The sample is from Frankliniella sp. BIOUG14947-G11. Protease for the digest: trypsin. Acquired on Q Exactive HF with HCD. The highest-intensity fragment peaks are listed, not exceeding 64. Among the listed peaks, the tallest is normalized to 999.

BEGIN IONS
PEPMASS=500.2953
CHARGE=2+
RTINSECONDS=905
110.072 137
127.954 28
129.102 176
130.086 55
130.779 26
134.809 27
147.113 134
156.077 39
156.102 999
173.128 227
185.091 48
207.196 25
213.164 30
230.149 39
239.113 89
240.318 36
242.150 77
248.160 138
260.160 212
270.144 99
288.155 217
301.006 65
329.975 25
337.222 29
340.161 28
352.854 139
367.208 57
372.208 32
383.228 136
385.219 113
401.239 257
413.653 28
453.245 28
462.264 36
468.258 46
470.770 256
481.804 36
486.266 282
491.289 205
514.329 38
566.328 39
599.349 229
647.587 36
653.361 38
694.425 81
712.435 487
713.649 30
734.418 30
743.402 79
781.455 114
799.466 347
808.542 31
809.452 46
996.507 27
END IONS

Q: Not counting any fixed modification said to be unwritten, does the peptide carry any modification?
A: Yes, it has lactylation on K1.

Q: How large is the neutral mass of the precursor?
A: 998.576 Da, from (m/z − 1.00728) × 2.

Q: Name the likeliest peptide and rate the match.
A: K(lac)SLITHTK
Posterior probability: 90%
Other contenders: nothing close

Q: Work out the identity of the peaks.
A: {"immonium H": 110.072, "y1-H2O": 129.102, "y1-NH3": 130.086, "y1": 147.113, "a1": 173.128, "y2-H2O": 230.149, "internal-TH": 239.113, "y2": 248.160, "a2": 260.160, "b2-H2O": 270.144, "b2": 288.155, "internal-THT": 340.161, "y3-H2O": 367.208, "b3-H2O": 383.228, "y3": 385.219, "b3": 401.239, "internal-ITHT": 453.245, "y4-H2O": 468.258, "y4": 486.266, "p-H2O++": 491.289, "y5": 599.349, "y6-H2O": 694.425, "y6": 712.435, "b6-H2O": 734.418, "y7-H2O": 781.455, "y7": 799.466}